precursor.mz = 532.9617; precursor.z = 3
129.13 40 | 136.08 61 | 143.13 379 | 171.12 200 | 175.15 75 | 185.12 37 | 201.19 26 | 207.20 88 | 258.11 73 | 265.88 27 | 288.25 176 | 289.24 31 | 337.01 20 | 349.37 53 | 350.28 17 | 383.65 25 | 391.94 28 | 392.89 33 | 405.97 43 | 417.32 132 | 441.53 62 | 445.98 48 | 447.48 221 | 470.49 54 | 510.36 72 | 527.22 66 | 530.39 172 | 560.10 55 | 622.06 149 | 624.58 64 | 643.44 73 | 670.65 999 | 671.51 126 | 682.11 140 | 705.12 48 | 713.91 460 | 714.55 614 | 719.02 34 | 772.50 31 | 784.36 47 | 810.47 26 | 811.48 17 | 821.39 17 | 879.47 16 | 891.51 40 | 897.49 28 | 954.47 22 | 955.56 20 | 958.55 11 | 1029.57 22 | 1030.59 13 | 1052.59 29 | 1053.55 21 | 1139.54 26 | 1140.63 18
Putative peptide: GLSPGRAGEELIELR 99%
Modified residues: none | Molecular formula: C68H117N21O23 | Theoretical neutral mass: 1595.8631 Da | Precursor error: +0.1 ppm | Matched intensity: 60% | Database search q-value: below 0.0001 | Residues whose order the peaks leave open: G1-L2, G5-R6, G8-E9
Ions assigned: 143.13 is a2 | 171.12 is b2 | 175.15 is y1 | 258.11 is b3 | 265.88 is y4++ | 288.25 is y2 | 417.32 is y3 | 447.48 is y12+++ | 530.39 is y4 | 622.06 is y11++ | 643.44 is y5 | 670.65 is y12++ | 713.91 is y13++ | 772.50 is y6 | 954.47 is b10 | 958.55 is y8 | 1029.57 is y9 | 1030.59 is y9 isotope

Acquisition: The origin of the sample is Mus musculus. The proteins underwent trypsin digestion. Run on Orbitrap Fusion, fragmented with HCD. Fragment m/z values are accurate only to about 0.5.